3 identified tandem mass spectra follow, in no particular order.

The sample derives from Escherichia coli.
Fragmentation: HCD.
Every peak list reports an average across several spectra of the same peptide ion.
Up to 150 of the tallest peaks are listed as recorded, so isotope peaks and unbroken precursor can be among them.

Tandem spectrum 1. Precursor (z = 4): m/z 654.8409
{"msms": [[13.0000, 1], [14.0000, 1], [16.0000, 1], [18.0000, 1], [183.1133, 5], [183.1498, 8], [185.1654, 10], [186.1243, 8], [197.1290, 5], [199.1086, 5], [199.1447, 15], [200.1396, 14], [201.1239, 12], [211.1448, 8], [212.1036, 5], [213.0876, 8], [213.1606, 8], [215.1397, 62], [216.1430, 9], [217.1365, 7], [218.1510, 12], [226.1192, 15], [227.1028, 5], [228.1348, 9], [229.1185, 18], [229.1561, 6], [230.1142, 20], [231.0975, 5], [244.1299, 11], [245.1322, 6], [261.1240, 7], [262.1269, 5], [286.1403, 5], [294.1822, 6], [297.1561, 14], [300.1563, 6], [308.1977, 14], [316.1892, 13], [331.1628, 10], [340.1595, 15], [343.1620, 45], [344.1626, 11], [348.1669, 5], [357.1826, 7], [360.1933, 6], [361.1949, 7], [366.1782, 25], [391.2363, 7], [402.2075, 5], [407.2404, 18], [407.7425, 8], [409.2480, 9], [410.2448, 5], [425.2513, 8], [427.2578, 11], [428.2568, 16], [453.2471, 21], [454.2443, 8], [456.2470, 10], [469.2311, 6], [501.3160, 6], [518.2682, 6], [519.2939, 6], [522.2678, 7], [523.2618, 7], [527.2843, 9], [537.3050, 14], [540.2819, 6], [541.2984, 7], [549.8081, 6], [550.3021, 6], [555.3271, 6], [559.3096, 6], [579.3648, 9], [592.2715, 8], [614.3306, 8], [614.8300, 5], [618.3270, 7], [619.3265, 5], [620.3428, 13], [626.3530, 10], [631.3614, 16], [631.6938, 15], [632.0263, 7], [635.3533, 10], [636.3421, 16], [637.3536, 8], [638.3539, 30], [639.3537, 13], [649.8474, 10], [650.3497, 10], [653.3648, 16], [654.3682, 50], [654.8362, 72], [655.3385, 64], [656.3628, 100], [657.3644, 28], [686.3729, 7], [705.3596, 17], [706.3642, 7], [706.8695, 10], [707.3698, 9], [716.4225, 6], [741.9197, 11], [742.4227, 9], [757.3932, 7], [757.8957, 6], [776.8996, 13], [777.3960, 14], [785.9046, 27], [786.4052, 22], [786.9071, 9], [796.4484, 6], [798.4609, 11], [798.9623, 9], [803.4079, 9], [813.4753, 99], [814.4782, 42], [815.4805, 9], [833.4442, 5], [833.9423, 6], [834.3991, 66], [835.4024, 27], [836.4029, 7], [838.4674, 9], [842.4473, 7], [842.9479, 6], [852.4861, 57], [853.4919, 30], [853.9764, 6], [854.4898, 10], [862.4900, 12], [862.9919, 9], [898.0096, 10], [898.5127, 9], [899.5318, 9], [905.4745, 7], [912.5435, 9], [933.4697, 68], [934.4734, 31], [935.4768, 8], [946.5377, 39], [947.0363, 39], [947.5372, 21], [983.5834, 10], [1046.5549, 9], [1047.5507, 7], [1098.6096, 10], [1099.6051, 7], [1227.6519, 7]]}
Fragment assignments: y4 = 579.3648, y5 = 716.4225, y6 = 813.4753, y6 2+ = 407.2404, y7 = 912.5435, y8 = 983.5834, y9 = 1098.6096, y9 2+ = 549.8081, y10 = 1227.6519, y10 2+ = 614.3306, y11 2+ = 649.8474, y12 2+ = 706.8695, y13 2+ = 757.3932, y14 2+ = 785.9046, y15 2+ = 842.4473, b2 = 229.1185, b3 = 366.1782, b5 = 592.2715, b6 = 705.3596, b7 = 834.3991, b8 = 933.4697, b9 = 1046.5549, y3-NH3 2+ = 200.1396, y6-NH3 = 796.4484, y9-NH3 2+ = 541.2984, y14-H2O 2+ = 776.8996, y14-NH3 2+ = 777.3960, y15-H2O 2+ = 833.4442, b3-H2O = 348.1669, a2 = 201.1239, a8 = 905.4745, precursor 4+ = 654.8362, DAV internal = 286.1403, GTNA internal = 344.1626, PELE internal = 469.2311, y6 2+ isotope = 407.7425, y9 2+ isotope = 550.3021, y10 2+ isotope = 614.8300, y11 2+ isotope = 650.3497, b6 isotope = 706.3642, y12 2+ isotope = 707.3698, y13 2+ isotope = 757.8957, y14 2+ isotope = 786.4052, y14 2+ 2nd isotope = 786.9071, y6 isotope = 814.4782, y6 2nd isotope = 815.4805, y15-H2O 2+ isotope = 833.9423, b7 isotope = 835.4024, b7 2nd isotope = 836.4029, y15 2+ isotope = 842.9479, b8 isotope = 934.4734, b8 2nd isotope = 935.4768, b9 isotope = 1047.5507, y9 isotope = 1099.6051
Matches:
1. DLHPELEVIGTNAEDAVPHYLRK	0.99
Formula: C116H182N32O37
Calculated monoisotopic mass: 2615.3344 Da
Order not fixed by the main ion series: D1-L2, P4-E5, Y20-K23

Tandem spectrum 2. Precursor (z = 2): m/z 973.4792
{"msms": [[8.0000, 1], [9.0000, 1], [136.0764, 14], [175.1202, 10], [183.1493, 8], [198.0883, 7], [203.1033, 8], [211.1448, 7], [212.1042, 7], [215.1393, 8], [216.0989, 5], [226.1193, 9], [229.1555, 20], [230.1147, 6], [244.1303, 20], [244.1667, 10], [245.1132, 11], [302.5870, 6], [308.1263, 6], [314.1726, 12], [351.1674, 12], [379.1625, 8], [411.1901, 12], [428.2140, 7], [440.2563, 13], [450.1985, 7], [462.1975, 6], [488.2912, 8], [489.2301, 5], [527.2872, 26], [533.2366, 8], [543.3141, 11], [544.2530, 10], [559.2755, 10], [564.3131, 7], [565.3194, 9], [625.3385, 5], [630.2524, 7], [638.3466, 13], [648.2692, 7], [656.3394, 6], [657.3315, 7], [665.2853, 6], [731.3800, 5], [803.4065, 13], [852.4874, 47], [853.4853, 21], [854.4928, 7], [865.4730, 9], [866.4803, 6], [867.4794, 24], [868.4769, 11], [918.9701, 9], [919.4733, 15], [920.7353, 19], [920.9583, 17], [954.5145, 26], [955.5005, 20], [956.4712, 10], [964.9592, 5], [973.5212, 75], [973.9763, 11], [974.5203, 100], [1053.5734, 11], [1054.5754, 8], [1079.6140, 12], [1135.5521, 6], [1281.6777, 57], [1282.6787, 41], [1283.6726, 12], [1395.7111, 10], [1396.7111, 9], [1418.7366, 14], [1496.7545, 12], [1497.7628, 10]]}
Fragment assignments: y4 = 544.2530, y5 = 657.3315, y7 = 867.4794, y8 = 954.5145, y9 = 1053.5734, y9 2+ = 527.2872, y11 = 1281.6777, y12 = 1395.7111, y13 = 1496.7545, b3 = 216.0989, b4 = 379.1625, b5 = 450.1985, b7 = 665.2853, b3-H2O = 198.0883, b6-H2O = 533.2366, b7-NH3 = 648.2692, a4 = 351.1674, precursor-NH3 2+ = 964.9592, SGY internal = 308.1263, PMVSPL internal = 625.3385, Y immonium = 136.0764, y7 isotope = 868.4769, y9 isotope = 1054.5754, y11 isotope = 1282.6787, y11 2nd isotope = 1283.6726, y12 isotope = 1396.7111, y13 isotope = 1497.7628
Matches:
1. ASGYATNPMVSPLIEHMK	0.99
Formula: C85H136N22O26S2
Calculated monoisotopic mass: 1944.9438 Da
Source protein: Uncharacterized protein YuaX (yuaX, Q9JMR7)
Position in protein: 56-73
Taxon: Escherichia coli
Order not fixed by the main ion series: A1-G3, P8-M9, P12-L13, E15-K18

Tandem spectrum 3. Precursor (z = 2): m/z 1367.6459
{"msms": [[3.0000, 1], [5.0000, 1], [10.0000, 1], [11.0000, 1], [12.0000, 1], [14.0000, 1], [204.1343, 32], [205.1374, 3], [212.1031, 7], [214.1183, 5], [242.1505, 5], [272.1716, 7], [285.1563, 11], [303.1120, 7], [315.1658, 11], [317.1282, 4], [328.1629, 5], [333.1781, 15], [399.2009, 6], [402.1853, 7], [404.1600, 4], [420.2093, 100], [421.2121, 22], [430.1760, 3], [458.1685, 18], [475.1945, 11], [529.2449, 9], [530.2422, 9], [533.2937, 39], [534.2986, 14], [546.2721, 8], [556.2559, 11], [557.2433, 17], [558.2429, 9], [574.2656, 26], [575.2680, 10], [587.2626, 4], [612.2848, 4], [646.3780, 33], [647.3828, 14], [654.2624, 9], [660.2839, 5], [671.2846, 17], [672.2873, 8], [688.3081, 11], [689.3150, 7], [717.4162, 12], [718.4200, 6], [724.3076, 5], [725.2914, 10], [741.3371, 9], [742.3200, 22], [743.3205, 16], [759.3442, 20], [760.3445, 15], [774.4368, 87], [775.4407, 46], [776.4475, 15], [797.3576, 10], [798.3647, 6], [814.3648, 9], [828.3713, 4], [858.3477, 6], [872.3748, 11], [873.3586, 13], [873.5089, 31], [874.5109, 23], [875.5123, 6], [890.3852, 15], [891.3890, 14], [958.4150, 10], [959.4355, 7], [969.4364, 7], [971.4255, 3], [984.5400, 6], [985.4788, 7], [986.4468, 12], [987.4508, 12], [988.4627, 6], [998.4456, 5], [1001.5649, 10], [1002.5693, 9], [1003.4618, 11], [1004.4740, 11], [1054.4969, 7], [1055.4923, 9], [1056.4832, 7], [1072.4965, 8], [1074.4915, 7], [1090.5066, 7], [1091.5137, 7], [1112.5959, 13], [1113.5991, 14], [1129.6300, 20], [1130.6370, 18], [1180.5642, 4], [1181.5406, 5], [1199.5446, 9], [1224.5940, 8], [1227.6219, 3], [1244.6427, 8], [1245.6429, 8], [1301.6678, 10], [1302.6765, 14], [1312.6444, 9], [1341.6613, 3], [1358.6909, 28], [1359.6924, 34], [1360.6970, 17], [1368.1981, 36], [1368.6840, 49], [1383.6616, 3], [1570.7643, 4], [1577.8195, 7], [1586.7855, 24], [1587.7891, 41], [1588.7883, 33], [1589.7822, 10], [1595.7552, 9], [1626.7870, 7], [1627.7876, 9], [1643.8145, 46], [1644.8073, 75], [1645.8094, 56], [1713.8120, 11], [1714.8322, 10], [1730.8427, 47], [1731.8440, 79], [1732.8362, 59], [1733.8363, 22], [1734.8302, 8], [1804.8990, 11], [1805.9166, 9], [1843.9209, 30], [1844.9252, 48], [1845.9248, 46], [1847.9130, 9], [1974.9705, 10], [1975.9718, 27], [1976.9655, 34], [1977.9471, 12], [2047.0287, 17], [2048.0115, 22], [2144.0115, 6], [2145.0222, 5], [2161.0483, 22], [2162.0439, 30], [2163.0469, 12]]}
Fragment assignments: y2 = 204.1343, y3 = 333.1781, y4 = 420.2093, y5 = 533.2937, y6 = 646.3780, y7 = 717.4162, y8 = 774.4368, y9 = 873.5089, y10 = 1001.5649, y12 = 1245.6429, y13 = 1302.6765, y14 = 1359.6924, y16 = 1587.7891, y17 = 1644.8073, y18 = 1731.8440, y19 = 1844.9252, y20 = 1975.9718, y21 = 2047.0287, y22 = 2161.0483, b5 = 475.1945, b6 = 574.2656, b7 = 688.3081, b8 = 759.3442, b9 = 890.3852, b10 = 1003.4618, b11 = 1090.5066, y3-H2O = 315.1658, y10-NH3 = 984.5400, y11-H2O = 1112.5959, y11-NH3 = 1113.5991, y12-H2O = 1227.6219, y14-H2O = 1341.6613, y16-NH3 = 1570.7643, y17-H2O = 1626.7870, y17-NH3 = 1627.7876, y17-NH3 2+ = 814.3648, y18-H2O = 1713.8120, y22-NH3 = 2144.0115, b3-H2O = 212.1031, b5-NH3 = 458.1685, b6-H2O = 556.2559, b6-NH3 = 557.2433, b7-NH3 = 671.2846, b8-H2O = 741.3371, b8-NH3 = 742.3200, b9-H2O = 872.3748, b9-NH3 = 873.3586, b10-H2O = 985.4788, b10-NH3 = 986.4468, b11-H2O = 1072.4965, a6 = 546.2721, NV internal = 214.1183, GAL internal = 242.1505, VNA internal = 285.1563, GMN internal = 303.1120, NAM internal = 317.1282, NVN internal = 328.1629, NVNA internal = 399.2009, GMNV internal = 402.1853, TGMN internal = 404.1600, y2 isotope = 205.1374, y4 isotope = 421.2121, y5 isotope = 534.2986, b6-NH3 isotope = 558.2429, b6 isotope = 575.2680, y6 isotope = 647.3828, b7-NH3 isotope = 672.2873, b7 isotope = 689.3150, y7 isotope = 718.4200, b8-NH3 isotope = 743.3205, b8 isotope = 760.3445, y8 isotope = 775.4407, y8 2nd isotope = 776.4475, y9 isotope = 874.5109, y9 2nd isotope = 875.5123, b9 isotope = 891.3890, b10-NH3 isotope = 987.4508, b10-NH3 2nd isotope = 988.4627, y10 isotope = 1002.5693, b10 isotope = 1004.4740, b11 isotope = 1091.5137, y14 isotope = 1360.6970, y16 isotope = 1588.7883, y16 2nd isotope = 1589.7822, y17 isotope = 1645.8094, y18-H2O isotope = 1714.8322, y18 isotope = 1732.8362, y18 2nd isotope = 1733.8363, y18 3rd isotope = 1734.8302, y19 isotope = 1845.9248, y20 isotope = 1976.9655, y20 2nd isotope = 1977.9471, y21 isotope = 2048.0115, y22-NH3 isotope = 2145.0222, y22 isotope = 2162.0439, y22 2nd isotope = 2163.0469
Matches:
1. ATGMNVNAMLSGPMGGDQ[Deamidated]QVGALISEGK	0.90
2. ATGMNVNAMLSGPMGGDQQ[Deamidated]VGALISEGK	0.10
Formula: C112H188N32O41S3
Calculated monoisotopic mass: 2733.2772 Da
Source protein: Methylglyoxal synthase (mgsA, P0A731)
Position in protein: 55-82
Taxon: Escherichia coli
Order not fixed by the main ion series: A1-N5, P13-M14, D17-Q18, G27-K28